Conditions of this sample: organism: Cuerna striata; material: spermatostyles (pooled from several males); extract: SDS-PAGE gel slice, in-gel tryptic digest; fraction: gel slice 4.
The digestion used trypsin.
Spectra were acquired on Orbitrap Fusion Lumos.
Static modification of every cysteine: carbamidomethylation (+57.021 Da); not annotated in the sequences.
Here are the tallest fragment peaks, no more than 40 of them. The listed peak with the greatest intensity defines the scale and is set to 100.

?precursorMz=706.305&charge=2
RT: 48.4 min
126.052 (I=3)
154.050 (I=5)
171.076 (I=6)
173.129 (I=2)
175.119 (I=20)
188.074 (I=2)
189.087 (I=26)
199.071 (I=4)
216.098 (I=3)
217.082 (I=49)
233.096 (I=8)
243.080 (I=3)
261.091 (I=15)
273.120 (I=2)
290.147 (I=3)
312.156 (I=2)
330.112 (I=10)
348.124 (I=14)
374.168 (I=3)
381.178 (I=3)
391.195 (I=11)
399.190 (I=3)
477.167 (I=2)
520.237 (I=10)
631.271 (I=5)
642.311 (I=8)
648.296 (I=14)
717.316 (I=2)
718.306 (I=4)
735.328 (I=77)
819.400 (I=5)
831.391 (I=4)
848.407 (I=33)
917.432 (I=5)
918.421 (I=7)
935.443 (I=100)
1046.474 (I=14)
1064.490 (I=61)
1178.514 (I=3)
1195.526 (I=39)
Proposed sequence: SEMESLSQETDR
Est. probability: 0.99
Formula: C54H90N16O26S
Calculated mass: 1410.5933 Da
Share of listed intensity explained: 93%
Backbone bonds with an ion: 10 of 11
Residues the ladder does not order: S1-E2
Fragment matches: y1 (175.119); a2 (189.087); b2-18 (199.071); internal-SQ (216.098); b2 (217.082); internal-EM-28 (233.096); internal-EM-18 (243.080); internal-EM (261.091); y2-17 (273.120); y2 (290.147); b3-18 (330.112); b3 (348.124); y3-17 (374.168); y3 (391.195); b4 (477.167); y4 (520.237); y5-17 (631.271); y5 (648.296); y6-18 (717.316); y6-17 (718.306); y6 (735.328); y7-17 (831.391); y7 (848.407); y8-18 (917.432); y8-17 (918.421); y8 (935.443); y9-18 (1046.474); y9 (1064.490); y10 (1195.526)